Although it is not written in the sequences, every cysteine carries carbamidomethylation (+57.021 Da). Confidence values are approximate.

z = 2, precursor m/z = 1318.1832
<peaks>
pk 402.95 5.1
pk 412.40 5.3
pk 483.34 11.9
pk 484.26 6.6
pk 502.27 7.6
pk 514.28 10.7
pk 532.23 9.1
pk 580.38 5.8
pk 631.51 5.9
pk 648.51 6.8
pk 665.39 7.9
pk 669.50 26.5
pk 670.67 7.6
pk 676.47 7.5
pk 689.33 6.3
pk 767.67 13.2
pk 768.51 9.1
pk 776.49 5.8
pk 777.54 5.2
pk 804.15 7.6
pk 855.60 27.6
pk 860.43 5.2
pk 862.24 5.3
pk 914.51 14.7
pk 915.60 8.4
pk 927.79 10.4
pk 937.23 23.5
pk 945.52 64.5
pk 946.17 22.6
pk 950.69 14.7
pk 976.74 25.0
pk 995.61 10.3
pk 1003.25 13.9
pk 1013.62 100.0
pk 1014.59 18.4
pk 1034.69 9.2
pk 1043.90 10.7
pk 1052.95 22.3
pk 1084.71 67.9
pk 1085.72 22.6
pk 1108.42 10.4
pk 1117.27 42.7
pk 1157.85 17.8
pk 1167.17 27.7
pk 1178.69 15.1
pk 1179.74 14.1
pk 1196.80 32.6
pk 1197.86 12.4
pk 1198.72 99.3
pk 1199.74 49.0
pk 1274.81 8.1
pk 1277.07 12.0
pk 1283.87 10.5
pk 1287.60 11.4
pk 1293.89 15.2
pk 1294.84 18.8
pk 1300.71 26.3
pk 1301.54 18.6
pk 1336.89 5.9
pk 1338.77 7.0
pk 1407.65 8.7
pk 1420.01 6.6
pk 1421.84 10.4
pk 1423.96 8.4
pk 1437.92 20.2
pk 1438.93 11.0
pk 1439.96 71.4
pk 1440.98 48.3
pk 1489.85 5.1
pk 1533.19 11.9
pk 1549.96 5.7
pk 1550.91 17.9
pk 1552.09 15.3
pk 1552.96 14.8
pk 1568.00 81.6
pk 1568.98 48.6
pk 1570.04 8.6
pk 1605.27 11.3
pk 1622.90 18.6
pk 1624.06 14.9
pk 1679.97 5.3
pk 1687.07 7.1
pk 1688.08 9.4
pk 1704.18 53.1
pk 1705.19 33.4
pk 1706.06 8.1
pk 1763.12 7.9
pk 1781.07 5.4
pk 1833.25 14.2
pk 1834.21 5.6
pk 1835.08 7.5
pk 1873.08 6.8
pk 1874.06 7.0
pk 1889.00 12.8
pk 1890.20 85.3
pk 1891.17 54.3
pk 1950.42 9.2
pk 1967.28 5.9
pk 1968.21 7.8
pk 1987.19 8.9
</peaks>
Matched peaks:
y4+: 412.40
y5+ +A: 483.34
y6+ +W: 669.50
y8+ +SV: 855.60
y10+ +GT: 1013.62
y11+ +A: 1084.71
y12+ +N: 1198.72
y14+ +QL: 1439.96
y15+ +Q: 1568.00
y16+ +K(+8.01): 1704.18
y17+ +E: 1833.25
y18+ +G: 1890.20
y18++: 945.52
y19++ +D: 1003.25
y20++ +V: 1052.95
y21++ +E: 1117.27
b6+: 631.51
b11+: 1196.80
b13+ +QL: 1437.92
b15+ +NA: 1622.90
b16+ +G: 1679.97
b17+ +T: 1781.07
b19+ +SV: 1967.28
y10-H2O+: 995.61
y13-H2O+: 1293.89
y13-NH3+: 1294.84
y15-H2O+: 1549.96
y15-NH3+: 1550.91
y16-NH3+: 1687.07
y18-NH3+: 1873.08
y19-H2O+: 1987.19
b9-H2O+: 914.51
b11-H2O+: 1178.69
b13-H2O+: 1420.01
b17-H2O+: 1763.12
y6+ M+1: 670.67
b9-H2O+ M+1: 915.60
y10+ M+1: 1014.59
y11+ M+1: 1085.72
b11+ M+1: 1197.86
y12+ M+1: 1199.74
b13+ M+1: 1438.93
y14+ M+1: 1440.98
y15-NH3+ M+1: 1552.09
y15+ M+1: 1568.98
b15+ M+1: 1624.06
y16+ M+1: 1705.19
y17+ M+1: 1834.21
y18-NH3+ M+1: 1874.06
y18+ M+1: 1891.17
b19+ M+1: 1968.21
Matches:
#1 GFVVEVDGEK(+8.01)QQLNAGTSVWAAGVR(+10.01)	0.99
Elemental formula: C103[13C]12H181N27[15N]6O37 | Intensity explained: 72% | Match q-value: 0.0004 | From protein: Type II NADH:quinone oxidoreductase (SAV0941, Q99VE0) | Protein positions: 242-266 | Taxon: Staphylococcus aureus | Residues whose order the peaks leave open: G1-V4, Q12-L13, S18-V19, A22-R25

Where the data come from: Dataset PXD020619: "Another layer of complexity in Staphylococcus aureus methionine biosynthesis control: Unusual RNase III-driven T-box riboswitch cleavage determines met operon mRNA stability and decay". Origin (species): Staphylococcus aureus subsp. aureus str. Newman. Recorded for this sample: strain: Newman; material: cells; medium: chemically defined medium without methionine; treatment: methionine addition after methionine deprivation; dose: 10 mM methionine. Proteolysis was carried out with trypsin. Fragments were measured at unit resolution, so match them within 0.5 m/z.